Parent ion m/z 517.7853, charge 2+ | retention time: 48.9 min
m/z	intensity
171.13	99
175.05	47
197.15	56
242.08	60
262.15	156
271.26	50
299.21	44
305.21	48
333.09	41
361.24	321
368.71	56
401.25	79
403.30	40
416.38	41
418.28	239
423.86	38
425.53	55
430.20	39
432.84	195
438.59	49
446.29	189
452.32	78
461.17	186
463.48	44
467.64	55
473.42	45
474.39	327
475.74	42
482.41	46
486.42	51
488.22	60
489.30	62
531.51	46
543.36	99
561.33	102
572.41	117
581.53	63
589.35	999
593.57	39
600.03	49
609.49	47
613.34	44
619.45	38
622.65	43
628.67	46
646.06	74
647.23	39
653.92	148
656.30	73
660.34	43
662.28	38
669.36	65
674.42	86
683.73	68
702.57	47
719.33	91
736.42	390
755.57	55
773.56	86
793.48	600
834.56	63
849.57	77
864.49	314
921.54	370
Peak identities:
  262.15 y2 +SR
  361.24 y3 +V
  474.39 y4 +I
  589.35 y5 +D
  736.42 y6 +F
  368.71 y6^2+
  793.48 y7 +G
  864.49 y8 +A
  432.84 y8^2+
  921.54 y9 +G
  461.17 y9^2+
  171.13 b2 +IG
  299.21 b4 +AG
  446.29 b5 +F
  561.33 b6 +D
  674.42 b7 +I
  773.56 b8 +V
  572.41 y5-NH3
  719.33 y6-NH3
  543.36 b6-H2O
  656.30 b7-H2O
  271.26 a4
  418.28 a5
Peptide call: IGAGFDIVSR [99%]
PTMs: none | Formula: C46H75N13O14 | Monoisotopic mass: 1033.5556 Da | Bond coverage: 8 of 9 | Order not shown by the fragments: S9-R10

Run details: Enzyme: trypsin. The fragment scans are low resolution (about ±0.5 m/z).